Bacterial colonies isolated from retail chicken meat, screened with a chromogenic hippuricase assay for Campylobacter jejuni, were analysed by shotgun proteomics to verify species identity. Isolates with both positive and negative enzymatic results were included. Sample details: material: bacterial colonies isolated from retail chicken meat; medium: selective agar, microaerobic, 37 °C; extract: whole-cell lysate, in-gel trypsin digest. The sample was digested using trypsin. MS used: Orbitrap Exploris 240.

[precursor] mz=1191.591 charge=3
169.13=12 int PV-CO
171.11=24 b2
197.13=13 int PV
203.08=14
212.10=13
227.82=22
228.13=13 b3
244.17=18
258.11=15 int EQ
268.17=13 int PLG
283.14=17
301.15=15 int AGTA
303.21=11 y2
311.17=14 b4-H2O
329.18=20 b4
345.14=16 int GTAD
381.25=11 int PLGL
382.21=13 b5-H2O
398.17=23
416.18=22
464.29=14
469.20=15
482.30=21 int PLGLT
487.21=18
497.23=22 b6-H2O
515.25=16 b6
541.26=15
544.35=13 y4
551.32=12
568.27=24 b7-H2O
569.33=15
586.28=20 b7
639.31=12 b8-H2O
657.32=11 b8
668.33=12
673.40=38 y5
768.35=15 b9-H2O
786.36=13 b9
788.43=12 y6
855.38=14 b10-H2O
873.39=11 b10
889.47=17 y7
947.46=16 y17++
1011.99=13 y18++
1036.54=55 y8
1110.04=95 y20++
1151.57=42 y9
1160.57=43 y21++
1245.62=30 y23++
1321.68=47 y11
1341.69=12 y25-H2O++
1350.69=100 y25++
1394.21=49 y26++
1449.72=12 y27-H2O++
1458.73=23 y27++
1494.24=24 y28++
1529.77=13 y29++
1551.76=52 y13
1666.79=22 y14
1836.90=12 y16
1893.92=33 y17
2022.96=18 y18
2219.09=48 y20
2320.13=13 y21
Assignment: VAGTADAAESPLGLTPVEGGLDTEGLDFTDEQLRK (almost certain)
PTMs: none; Formula: C153H246N40O58; Theoretical neutral mass: 3571.7530 Da; Matched intensity: 84%; Observed mass: 3571.751 Da